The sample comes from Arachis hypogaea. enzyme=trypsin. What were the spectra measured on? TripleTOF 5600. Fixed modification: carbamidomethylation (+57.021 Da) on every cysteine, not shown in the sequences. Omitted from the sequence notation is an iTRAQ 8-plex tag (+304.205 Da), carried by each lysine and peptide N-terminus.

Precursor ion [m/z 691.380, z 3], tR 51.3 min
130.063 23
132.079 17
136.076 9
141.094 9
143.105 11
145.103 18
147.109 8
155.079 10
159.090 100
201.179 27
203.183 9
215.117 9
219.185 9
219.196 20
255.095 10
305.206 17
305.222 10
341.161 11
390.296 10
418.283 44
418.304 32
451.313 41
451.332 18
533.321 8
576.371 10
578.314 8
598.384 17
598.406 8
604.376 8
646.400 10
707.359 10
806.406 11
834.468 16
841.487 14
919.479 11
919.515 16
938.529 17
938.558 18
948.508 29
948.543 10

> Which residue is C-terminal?
Lysine, i.e. K.

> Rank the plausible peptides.
IWTENWPGWFK
Confidence in the match: 0.99

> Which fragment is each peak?
159.090: Imm-W | 451.313: y(1) | 418.304: b(1) | 948.508: b(5) | 598.384: y(2) | 938.529: y(5) | 834.468: b(4) | 841.487: y(4) | 341.161: WPG internal | 390.296: a(1) | 576.371: a(2) | 604.376: b(2)

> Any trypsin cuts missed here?
Missed sites: 0.